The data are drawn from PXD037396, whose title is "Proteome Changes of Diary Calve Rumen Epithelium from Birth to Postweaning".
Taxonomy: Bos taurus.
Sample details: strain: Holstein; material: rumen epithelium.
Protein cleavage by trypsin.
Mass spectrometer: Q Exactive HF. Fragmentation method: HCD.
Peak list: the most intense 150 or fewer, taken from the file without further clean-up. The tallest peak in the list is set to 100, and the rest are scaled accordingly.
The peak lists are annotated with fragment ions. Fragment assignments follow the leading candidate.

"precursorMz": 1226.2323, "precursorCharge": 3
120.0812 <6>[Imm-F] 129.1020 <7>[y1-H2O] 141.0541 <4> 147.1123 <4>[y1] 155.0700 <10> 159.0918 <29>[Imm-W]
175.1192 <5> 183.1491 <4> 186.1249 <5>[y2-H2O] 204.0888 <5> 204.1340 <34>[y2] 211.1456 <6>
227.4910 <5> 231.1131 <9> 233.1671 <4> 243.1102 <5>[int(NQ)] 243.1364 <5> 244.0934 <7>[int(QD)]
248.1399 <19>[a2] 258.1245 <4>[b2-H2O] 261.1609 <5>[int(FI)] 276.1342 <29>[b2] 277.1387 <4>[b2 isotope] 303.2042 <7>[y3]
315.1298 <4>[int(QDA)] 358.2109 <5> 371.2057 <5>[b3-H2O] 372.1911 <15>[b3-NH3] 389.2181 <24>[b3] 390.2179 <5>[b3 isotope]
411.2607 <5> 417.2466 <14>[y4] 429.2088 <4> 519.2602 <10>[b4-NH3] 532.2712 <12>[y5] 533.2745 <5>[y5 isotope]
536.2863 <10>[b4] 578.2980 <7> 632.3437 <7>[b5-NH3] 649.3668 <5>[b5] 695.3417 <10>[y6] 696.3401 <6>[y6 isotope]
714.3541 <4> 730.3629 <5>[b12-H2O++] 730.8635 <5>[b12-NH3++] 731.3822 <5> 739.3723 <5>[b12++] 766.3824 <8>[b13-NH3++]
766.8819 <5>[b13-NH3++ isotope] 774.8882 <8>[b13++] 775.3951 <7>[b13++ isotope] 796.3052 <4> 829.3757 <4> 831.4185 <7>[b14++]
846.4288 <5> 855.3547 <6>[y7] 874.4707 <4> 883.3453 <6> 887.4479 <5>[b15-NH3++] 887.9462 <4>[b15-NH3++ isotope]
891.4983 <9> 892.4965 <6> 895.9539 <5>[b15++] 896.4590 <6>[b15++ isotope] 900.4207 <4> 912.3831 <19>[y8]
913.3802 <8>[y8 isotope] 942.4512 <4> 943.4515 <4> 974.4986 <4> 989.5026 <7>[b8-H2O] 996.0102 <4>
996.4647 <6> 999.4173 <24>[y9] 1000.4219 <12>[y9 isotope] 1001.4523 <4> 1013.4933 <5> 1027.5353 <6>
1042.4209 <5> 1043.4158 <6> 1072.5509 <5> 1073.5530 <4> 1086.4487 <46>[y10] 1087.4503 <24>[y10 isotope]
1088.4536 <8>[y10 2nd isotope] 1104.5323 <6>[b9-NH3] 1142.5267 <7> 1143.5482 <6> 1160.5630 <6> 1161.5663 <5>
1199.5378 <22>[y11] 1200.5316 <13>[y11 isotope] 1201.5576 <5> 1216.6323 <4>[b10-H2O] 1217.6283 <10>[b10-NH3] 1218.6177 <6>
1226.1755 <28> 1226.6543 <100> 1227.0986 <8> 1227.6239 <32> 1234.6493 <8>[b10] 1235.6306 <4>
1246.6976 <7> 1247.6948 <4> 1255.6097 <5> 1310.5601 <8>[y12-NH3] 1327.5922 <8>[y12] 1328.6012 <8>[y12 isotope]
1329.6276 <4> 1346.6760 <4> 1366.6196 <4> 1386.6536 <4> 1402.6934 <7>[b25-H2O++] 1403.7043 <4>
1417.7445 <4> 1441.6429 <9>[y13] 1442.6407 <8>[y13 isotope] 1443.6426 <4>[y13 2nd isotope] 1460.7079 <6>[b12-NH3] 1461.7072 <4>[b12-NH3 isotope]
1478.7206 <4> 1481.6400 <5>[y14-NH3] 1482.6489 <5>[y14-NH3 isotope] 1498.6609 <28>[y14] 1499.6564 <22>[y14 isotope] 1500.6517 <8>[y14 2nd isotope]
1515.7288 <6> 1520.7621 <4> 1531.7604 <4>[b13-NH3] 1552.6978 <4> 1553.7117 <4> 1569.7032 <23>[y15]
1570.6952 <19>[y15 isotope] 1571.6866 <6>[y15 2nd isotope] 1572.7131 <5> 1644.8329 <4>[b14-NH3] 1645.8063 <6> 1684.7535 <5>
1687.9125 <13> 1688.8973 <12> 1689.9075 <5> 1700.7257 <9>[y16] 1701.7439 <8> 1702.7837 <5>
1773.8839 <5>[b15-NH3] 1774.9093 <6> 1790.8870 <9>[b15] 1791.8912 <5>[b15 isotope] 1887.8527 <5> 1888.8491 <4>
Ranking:
  QFIFIDDKNIQDALEWMAGNQLSSGC[Carbamidomethyl]YDNVGK (99%)
Calculated monoisotopic mass: 3675.6974 Da; Protein match: Alpha-2-macroglobulin like 1 (A2ML1, F1MB32); Location: 1054-1085; Protein's organism: Bos taurus; Residues the ladder does not order: Q1-F2, D6-I10, Q11-D12